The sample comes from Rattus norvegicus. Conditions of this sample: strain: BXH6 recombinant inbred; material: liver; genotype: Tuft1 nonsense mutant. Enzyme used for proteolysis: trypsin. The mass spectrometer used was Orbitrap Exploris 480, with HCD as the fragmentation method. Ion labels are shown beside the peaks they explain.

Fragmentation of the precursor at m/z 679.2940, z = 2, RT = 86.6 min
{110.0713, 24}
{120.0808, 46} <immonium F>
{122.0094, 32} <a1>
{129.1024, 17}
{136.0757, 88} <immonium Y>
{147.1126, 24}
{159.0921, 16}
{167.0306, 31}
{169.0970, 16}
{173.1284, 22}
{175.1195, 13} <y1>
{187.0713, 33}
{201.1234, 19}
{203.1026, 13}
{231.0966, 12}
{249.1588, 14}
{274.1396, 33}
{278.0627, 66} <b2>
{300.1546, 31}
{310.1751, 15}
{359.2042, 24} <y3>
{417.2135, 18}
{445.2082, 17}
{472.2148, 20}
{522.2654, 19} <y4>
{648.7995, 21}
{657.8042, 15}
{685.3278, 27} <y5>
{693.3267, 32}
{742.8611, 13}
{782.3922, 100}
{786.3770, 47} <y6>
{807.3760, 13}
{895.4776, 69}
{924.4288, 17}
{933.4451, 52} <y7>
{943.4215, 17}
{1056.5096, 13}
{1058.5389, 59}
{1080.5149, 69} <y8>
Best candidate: C(+45.99)QFFTYYPSR (confidence 99%)
Formula: C63H84N14O16S2 | Mass error: +7.6 ppm | Explained intensity: 39% | Backbone bonds with an ion: 7 of 9 | Protein match: Coagulation factor XI (F11, A0A0G2K4I9) | Stretches of unproven order: C1-Q2, P8-S9